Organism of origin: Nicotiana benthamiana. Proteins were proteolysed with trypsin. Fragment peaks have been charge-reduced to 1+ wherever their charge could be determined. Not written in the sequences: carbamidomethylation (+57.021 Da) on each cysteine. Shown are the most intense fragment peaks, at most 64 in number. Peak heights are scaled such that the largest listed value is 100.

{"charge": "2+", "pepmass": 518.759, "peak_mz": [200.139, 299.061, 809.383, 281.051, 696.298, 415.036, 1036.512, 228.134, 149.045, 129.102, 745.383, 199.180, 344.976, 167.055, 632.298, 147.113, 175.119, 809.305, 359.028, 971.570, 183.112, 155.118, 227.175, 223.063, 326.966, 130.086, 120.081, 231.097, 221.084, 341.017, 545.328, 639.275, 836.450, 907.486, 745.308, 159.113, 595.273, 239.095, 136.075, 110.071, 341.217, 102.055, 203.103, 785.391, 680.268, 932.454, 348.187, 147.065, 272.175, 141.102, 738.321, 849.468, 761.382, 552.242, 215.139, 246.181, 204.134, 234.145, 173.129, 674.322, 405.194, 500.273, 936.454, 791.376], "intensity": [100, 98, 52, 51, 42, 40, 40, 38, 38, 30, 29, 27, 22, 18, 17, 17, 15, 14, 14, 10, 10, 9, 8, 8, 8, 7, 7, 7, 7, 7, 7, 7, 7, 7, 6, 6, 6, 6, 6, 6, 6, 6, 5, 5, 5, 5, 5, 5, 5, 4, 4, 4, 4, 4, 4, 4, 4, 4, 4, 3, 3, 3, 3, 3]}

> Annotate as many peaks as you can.
mz,ion
147.11,y1
348.19,y3
552.24,y5
639.28,y6
696.30,y7
809.38,y8
405.19,y8(2+)
228.13,b2
341.22,b3
129.10,y1-H2O
130.09,y1-NH3
632.30,y7-CH4SO
745.38,y8-CH4SO
791.38,y8-H2O
200.14,a2
1036.51,precursor

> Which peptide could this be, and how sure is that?
NILGSGM[Oxidation]SNK
Match probability: 99%

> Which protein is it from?
Uncharacterized protein LOC104213840 isoform X1 (LOC104213840, A0A1U7V9M9, Nicotiana sylvestris), residues 292 to 301 (other genes whose proteins hold it: 8).

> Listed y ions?
y1, y3, y5, y6, y7 and y8.

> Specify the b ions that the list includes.
b2 and b3.